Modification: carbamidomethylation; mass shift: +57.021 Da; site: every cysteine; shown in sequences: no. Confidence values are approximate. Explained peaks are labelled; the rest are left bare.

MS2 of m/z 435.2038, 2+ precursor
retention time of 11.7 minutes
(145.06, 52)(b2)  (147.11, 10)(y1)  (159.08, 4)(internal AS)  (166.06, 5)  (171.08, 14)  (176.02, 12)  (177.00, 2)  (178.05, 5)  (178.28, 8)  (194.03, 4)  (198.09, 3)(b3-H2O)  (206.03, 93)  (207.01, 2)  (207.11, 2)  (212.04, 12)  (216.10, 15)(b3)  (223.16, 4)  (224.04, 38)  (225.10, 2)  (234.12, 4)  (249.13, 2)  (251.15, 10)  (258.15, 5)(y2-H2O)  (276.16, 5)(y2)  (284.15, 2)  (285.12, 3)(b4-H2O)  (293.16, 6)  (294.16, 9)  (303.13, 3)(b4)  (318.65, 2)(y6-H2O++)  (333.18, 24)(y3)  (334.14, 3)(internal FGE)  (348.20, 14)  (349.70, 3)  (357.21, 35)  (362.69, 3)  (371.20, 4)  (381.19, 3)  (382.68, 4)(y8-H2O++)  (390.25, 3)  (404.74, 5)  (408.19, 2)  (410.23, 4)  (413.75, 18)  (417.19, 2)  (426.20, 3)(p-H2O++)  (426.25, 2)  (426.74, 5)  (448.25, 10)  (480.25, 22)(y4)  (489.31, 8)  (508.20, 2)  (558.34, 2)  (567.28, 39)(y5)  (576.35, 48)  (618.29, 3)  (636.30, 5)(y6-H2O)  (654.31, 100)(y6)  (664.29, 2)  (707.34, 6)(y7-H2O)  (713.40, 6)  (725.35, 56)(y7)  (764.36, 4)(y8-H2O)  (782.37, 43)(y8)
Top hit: SGASSFGEK
Confidence: 99%
Runners-up: none found
Mass error: +0.4 ppm
Matched intensity: 49%
Cleavages seen: 8 of 8
Observed mass: 868.393 Da
Order not shown by the fragments: none

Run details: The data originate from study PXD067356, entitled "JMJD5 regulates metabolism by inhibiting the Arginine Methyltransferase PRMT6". The study covers Homo sapiens and Mus musculus. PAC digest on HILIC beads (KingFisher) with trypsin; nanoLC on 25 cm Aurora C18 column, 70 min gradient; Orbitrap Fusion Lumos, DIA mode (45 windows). Recorded for this sample: genotype: JMJD5 catalytically dead mutant. Proteolytic enzyme: trypsin. The peptide ions were fragmented by HCD; the mass spectrometer was Orbitrap Fusion Lumos.